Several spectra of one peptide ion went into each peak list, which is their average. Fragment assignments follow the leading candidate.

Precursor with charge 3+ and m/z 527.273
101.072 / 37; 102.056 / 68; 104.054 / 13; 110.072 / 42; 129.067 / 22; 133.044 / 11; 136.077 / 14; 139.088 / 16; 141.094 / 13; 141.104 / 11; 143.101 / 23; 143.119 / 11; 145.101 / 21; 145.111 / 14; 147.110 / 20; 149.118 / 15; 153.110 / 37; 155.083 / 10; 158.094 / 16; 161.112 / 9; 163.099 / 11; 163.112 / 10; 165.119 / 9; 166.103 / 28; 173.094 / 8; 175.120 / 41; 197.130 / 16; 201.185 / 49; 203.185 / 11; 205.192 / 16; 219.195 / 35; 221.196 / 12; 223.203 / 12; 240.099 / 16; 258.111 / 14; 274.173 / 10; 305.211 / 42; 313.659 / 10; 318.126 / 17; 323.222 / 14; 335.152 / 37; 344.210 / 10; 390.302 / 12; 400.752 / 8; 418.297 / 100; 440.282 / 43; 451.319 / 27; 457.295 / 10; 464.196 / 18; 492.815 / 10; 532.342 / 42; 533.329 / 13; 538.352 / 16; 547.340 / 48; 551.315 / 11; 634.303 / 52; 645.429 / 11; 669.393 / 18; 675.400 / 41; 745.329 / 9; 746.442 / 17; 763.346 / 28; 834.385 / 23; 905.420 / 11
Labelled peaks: 175.120 -> y1 +R | 335.152 -> y2 +C(cam) | 464.196 -> y3 +E | 634.303 -> y5 +GL | 763.346 -> y6 +E | 834.385 -> y7 +A | 905.420 -> y8 +A | 418.297 -> b1 +(itraq8)-I | 547.340 -> b2 +E | 675.400 -> b3 +Q | 746.442 -> b4 +A | 158.094 -> y1-NH3 | 318.126 -> y2-NH3 | 745.329 -> y6-H2O | 390.302 -> a1 | 240.099 -> int AEG-H2O | 258.111 -> int AEG | 101.072 -> Q immonium | 102.056 -> E immonium | 133.044 -> C(cam) immonium | 305.211 -> tag ion
Call: (itraq8)-IEQAAEGLEC(cam)R (0.99)
Chemical formula: C58[13C]7H110N19[15N]O23S; Monoisotopic mass: 1578.7979 Da; Share of listed intensity explained: 46%; Bonds covered: 9 of 10; Protein's organism: Escherichia coli

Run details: Sample origin: Escherichia coli. Fragmentation technique: HCD.